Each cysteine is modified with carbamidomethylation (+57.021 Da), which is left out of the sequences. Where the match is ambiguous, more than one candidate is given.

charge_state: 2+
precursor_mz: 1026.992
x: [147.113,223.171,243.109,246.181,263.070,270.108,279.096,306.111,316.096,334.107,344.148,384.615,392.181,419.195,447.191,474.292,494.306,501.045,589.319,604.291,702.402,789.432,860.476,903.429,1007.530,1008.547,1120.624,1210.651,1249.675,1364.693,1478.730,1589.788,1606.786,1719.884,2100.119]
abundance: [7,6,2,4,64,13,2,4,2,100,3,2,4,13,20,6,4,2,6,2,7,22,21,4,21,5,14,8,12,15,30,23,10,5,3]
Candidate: M[Oxidation]DAIQNDELFASLDDLVK (almost certain)
Modified residues: oxidation on M1 | Molecular formula: C88H141N21O33S | Calculated monoisotopic mass: 2051.9721 Da | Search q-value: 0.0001 | Precursor neutral mass: 2051.969 Da
Peak labels: 334.11 [b3], 263.07 [b2], 1478.73 [y13], 789.43 [y7], 860.48 [y8], 447.19 [b4], 1364.69 [y12], 1120.62 [y10], 419.20 [a4], 270.11 [b3-CH4SO], 1249.68 [y11], 1606.79 [y14], 702.40 [y6], 147.11 [y1], 474.29 [y4], 589.32 [y5], 1719.88 [y15], 246.18 [y2], 306.11 [a3], 344.15 [int. LDD], 316.10 [b3-H2O], 243.11 [int. QN]

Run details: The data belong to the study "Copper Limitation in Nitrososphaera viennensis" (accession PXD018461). The sample was obtained from Nitrososphaera viennensis EN76. Digested with trypsin. Instrument used: Q Exactive Plus. These are deconvoluted peaks, so an ion of higher charge, the precursor included, can appear at its 1+ m/z.